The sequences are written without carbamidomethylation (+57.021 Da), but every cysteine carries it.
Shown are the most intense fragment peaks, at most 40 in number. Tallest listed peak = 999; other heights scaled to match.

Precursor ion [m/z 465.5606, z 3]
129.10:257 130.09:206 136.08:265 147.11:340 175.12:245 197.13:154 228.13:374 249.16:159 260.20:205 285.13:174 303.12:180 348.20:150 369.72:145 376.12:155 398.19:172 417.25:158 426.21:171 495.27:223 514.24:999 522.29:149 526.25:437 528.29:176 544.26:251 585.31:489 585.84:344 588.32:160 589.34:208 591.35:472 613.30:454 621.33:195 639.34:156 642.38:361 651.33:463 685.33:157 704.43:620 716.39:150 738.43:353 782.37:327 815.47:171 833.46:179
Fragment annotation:
| m/z | ion |
|---|---|
| 129.10 | y1-H2O |
| 130.09 | y1-NH3 |
| 147.11 | y1 |
| 260.20 | y2 |
| 376.12 | internal MED |
| 514.24 | b4 |
| 522.29 | y4 |
| 585.31 | a5 |
| 613.30 | b5 |
| 651.33 | y5 |
| 782.37 | y6 |
Call: NRENVMEDFLK
Confidence: secure
Chemical formula: C59H95N17O20S
Intensity explained: 37%
Species: Homo sapiens

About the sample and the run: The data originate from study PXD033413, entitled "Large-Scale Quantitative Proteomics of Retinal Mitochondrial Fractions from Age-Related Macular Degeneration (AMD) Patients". This sample is of Homo sapiens origin. Cleaved with trypsin. Data were collected on Orbitrap Fusion Lumos.